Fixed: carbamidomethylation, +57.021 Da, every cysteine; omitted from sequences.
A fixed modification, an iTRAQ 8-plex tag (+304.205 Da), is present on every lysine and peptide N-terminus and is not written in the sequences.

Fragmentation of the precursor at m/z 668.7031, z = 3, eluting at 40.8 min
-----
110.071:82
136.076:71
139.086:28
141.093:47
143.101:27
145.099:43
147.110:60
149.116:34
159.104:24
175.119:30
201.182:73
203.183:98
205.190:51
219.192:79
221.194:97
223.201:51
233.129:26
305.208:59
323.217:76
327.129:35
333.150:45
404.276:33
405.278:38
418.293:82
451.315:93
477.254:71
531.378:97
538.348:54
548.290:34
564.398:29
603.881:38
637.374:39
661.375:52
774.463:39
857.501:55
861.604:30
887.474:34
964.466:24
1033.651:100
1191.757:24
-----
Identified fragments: 451.315 (y1) | 538.348 (y2) | 964.466 (b6)
Assignment: EM(+15.99)TGPQFELISK [70%]; alternatively LIPDNPYGYSEK [15%]
More than one sequence is compatible with the scan.

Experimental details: The specimen is from Penaeus vannamei. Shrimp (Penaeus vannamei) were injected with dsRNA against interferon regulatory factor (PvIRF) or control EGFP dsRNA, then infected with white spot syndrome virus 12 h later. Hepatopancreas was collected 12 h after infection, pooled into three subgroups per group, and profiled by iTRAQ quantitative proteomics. Sample conditions: material: hepatopancreas; treatment: white spot syndrome virus infection; time: 12 h post infection. Protein cleavage by trypsin. Data acquired on Q Exactive HF.